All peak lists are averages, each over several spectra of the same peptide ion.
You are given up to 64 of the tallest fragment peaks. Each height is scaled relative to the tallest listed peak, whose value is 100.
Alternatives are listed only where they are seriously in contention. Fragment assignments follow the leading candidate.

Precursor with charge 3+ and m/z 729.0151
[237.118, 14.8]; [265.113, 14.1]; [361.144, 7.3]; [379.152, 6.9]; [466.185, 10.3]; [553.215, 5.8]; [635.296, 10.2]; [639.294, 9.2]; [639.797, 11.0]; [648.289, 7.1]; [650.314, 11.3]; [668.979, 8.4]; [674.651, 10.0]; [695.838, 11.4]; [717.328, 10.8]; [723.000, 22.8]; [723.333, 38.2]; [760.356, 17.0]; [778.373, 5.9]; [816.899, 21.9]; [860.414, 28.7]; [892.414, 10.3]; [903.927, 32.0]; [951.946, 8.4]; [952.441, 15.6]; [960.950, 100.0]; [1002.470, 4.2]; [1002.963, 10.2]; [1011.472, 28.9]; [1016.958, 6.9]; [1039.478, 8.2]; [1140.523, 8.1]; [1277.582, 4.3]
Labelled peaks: y5 at 650.314; y6 at 778.373; y7 at 892.414; y8 at 1039.478; y9 at 1140.523; y10 at 1277.582; y10^2 at 639.294; y11^2 at 695.838; y12^2 at 760.356; y13^2 at 816.899; y14^2 at 860.414; y15^2 at 903.927; y16^2 at 960.950; y17^2 at 1011.472; y17^3 at 674.651; b2 at 265.113; b3 at 379.152; b4 at 466.185; b5 at 553.215; y16-18^2 at 951.946; y16-17^2 at 952.441; y17-18^2 at 1002.470; y17-17^2 at 1002.963; b3-18 at 361.144; b6-18 at 648.289; a2 at 237.118; precursor-18^3 at 723.000; precursor-17^3 at 723.333; y10^2+i at 639.797
Candidate sequences:
#1 YTNSSIEIHTFNQSQYPR (0.99)
Modifications: none | Theoretical neutral mass: 2184.0236 Da | Residues the ladder does not order: S14-R18

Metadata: The biological source of the sample is Zea mays. Precursors were fragmented using CID.